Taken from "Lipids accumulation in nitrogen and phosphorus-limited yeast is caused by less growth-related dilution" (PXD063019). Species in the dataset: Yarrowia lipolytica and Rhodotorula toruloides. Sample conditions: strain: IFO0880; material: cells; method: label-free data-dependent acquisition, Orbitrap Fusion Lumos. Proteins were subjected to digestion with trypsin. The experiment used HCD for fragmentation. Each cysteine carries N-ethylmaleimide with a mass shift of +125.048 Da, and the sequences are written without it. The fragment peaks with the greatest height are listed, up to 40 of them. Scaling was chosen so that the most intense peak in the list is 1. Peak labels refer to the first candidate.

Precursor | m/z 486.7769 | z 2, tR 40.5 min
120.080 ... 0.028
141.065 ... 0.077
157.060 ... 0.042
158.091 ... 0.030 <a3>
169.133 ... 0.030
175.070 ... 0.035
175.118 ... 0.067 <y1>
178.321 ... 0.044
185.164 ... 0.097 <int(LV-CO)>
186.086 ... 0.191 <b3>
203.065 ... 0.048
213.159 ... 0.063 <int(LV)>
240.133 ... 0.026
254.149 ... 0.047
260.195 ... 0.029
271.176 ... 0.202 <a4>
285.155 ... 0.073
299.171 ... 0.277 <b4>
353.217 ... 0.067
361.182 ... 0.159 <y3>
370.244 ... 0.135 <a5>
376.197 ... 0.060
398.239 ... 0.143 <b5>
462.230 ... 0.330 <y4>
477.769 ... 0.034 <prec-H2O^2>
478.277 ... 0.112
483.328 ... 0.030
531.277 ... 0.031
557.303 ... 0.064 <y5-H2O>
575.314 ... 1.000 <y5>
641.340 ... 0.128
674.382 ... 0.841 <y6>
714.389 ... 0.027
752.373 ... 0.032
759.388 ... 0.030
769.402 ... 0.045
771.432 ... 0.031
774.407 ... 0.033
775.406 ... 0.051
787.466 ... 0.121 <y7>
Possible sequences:
- GGALVLTGER 99%
Modified residues: none
Calculated mass: 971.5400 Da
Error: -0.8 ppm
Bond coverage: 6 of 9
Precursor neutral mass: 971.539 Da
Order not shown by the fragments: G1-A3, G8-E9